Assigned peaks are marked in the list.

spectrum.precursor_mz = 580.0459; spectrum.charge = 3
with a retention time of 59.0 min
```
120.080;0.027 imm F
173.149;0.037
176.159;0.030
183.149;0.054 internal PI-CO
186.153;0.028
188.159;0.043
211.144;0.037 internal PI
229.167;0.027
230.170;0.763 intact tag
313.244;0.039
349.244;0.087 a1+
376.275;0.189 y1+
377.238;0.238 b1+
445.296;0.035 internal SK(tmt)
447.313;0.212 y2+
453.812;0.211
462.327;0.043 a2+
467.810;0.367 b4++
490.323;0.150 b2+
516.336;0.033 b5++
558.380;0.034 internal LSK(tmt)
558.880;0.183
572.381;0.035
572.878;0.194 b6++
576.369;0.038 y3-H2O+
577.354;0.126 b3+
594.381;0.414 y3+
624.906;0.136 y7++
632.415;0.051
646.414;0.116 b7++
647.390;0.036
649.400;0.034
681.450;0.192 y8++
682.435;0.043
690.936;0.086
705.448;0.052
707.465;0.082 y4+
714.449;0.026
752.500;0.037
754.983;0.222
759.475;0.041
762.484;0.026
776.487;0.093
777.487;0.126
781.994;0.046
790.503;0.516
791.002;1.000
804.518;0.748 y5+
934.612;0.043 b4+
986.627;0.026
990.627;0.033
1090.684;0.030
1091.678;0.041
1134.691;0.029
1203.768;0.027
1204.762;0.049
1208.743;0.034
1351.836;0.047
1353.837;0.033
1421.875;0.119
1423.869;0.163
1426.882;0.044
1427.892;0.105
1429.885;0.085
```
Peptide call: (tmt)-FLSK(tmt)PIFAK(tmt)
P(correct): 99%
Lower-ranked matches: none in contention
Modified residues: a TMT 6/10/11-plex tag on the N-terminus, a TMT 6/10/11-plex tag on K4 and a TMT 6/10/11-plex tag on K9
Share of listed intensity explained: 53%
Protein: Glutathione S-transferase Mu 2 (Gstm2, P15626)
Location: 203-211
Species: Mus musculus
Neutral mass: 1737.116 Da

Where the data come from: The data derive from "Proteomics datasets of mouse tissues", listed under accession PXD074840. Species sampled: Mus musculus. Tissue lysis in RIPA, acetone precipitation, trypsin digestion, TMT11plex labelling, ZIC-HILIC glycopeptide enrichment; Vanquish Neo nanoLC, Orbitrap Exploris 240, DDA stepped HCD. Sample details: strain: C57BL/6N; sex: male and female mixed in TMT set. The proteins were cleaved with trypsin. Tandem mass spectra were obtained on Orbitrap Exploris 240 by means of HCD fragmentation.